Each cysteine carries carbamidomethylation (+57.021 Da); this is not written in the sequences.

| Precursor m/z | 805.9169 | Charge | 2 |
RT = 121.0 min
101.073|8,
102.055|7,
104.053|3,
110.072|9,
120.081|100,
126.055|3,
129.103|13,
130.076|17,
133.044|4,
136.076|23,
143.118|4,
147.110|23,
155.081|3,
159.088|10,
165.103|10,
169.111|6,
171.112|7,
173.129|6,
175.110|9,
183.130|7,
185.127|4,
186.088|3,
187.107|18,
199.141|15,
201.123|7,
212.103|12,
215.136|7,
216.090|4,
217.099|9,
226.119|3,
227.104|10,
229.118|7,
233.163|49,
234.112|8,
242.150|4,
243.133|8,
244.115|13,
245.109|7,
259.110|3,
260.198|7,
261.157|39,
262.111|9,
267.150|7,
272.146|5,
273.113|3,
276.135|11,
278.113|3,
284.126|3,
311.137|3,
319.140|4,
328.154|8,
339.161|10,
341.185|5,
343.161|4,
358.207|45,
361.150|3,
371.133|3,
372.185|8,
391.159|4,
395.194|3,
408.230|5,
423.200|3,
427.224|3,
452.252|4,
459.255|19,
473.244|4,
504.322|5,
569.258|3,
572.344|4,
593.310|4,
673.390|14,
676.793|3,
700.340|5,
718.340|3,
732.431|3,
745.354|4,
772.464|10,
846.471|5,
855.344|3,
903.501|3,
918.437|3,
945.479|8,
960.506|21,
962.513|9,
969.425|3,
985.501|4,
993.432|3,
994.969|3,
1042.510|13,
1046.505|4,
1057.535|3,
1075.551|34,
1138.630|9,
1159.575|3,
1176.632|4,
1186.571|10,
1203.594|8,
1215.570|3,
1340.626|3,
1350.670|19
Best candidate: IFFQDGMVTLTPNK (99%)
Theoretical neutral mass: 1609.8174 Da
Error: +1.1 ppm
Matched intensity: 52%
Bond coverage: 12 of 13
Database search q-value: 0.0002
Specificity: one end was not made by the enzyme
Matched peaks:
immonium M: 104.053
immonium F: 120.081
y1-18: 129.103
y1: 147.110
int VT-28: 173.129
int VT: 201.123
int PN: 212.103
a2: 233.163
b2: 261.157
int FQ: 276.135
y3-17: 341.185
y3: 358.207
int FQD: 391.159
b3: 408.230
int FFQ: 423.200
y8^2+: 452.252
y4: 459.255
y5: 572.344
y11-18^2+: 593.310
y6: 673.390
y7: 772.464
y8: 903.501
y9: 960.506
y10-18: 1057.535
y10: 1075.551
y11-17: 1186.571
y11: 1203.594
b12: 1350.670

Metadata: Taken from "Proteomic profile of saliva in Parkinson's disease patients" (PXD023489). The sample is from Homo sapiens. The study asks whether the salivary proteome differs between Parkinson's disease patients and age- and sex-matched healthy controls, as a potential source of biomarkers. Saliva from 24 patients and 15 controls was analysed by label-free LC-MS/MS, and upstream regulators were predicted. The sample: material: saliva. enzyme=trypsin. Measurements were performed with Q Exactive as the instrument.